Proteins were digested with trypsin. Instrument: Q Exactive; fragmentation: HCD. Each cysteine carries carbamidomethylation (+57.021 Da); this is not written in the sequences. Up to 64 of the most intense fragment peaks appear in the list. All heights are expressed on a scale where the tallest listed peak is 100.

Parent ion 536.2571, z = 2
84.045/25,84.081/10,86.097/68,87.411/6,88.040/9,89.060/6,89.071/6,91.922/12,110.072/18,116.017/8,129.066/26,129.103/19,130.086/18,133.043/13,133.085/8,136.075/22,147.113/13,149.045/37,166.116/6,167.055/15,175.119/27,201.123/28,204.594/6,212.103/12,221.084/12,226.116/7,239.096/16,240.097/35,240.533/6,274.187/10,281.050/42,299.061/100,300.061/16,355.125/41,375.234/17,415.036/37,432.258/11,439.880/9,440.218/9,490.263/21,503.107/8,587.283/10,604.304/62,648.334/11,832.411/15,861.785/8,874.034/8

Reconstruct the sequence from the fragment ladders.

Precursor m/z = 536.2571, charge = 2+, neutral mass = 1070.500 Da.

The y series goes from the C-terminus, and its starting value is water plus a proton (19.018):
y1 175.119: +156.101 = R
y2 274.187: +99.068 = V
y3 375.234: +101.047 = T
y4 490.263: +115.029 = D
y5 604.304: +114.041 = N
y7 832.411: +228.107 = a gap (could be D + L/I, or E + V, or M + P, in either order)
Last y -> MH+ (whole peptide): 239.10 = residues not identified by this step

The b series is read from the N-terminus and starts from a proton (1.007):
b 240.097: +239.090 = residues not identified by this step
b 355.125: +115.028 = D

Joining the ladders at b 355.125 and y 604.304: 113.09 = L/I

Putting the steps together: [239.090 Da]DLNDTVR. This is not a full sequence. Leu and Ile weigh the same, so both are written L.

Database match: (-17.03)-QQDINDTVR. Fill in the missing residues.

- (-17.03)-QQ: calculated 239.091, observed 239.090
Total: 1070.499 Da calculated, 1070.500 Da from the precursor.

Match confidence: 99%
Identified fragments: y1 (175.119), y2 (274.187), y3 (375.234), y4 (490.263), y5 (604.304), y7 (832.411), b2 (240.097), b3 (355.125), y5-NH3 (587.283), a1 (84.045), a2 (212.103), immonium L/I (86.097), immonium D (88.040)